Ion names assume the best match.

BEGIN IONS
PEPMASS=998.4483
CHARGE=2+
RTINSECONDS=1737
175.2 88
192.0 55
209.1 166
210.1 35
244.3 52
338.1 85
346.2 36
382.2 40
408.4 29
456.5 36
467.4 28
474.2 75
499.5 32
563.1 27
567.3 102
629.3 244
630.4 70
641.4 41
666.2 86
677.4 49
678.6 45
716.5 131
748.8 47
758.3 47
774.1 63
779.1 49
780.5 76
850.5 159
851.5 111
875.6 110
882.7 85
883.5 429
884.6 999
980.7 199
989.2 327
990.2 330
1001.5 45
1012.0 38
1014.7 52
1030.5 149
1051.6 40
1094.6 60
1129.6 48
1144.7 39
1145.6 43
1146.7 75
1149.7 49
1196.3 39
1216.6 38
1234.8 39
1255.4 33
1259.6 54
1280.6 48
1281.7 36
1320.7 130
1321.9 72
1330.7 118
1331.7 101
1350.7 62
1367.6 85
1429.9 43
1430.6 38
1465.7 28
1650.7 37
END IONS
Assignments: 175.2 (y1 +R) | 346.2 (y3 +GN) | 629.3 (y6 +PGE) | 716.5 (y7 +S) | 1030.5 (y9 +QW) | 1129.6 (y10 +V) | 1216.6 (y11 +S) | 1330.7 (y12 +N) | 1429.9 (y13 +V) | 209.1 (b2 +AH) | 338.1 (b3 +E) | 567.3 (b5 +ND) | 780.5 (b7 +VN) | 1094.6 (b10 +SVQ) | 1280.6 (b11 +W) | 1367.6 (b12 +S) | 1650.7 (b15 +PGE) | 850.5 (b8-NH3) | 1350.7 (b12-NH3) | 666.2 (b6 or y12++) | 989.2 (prec-H2O++) | 630.4 (y6 iso1) | 851.5 (b8-NH3 iso1) | 1281.7 (b11 iso1) | 1331.7 (y12 iso1)
Best match: AHENDVNSVQWSPGEGNR (0.99)
Formula: C82H122N28O31
Monoisotopic mass: 1994.8831 Da
Precursor error: -0.5 ppm
Bonds covered: 12 of 17
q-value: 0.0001
Order not fixed by the main ion series: A1-H2, N4-D5, P13-E15, G16-N17

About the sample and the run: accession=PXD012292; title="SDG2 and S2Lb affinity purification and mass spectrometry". Sample species: Arabidopsis thaliana. Conditions of this sample: material: seedlings; time: 10 days old. The digest was prepared with trypsin. These spectra were measured on Orbitrap Fusion. MS2 resolution: low (0.5 m/z tolerance).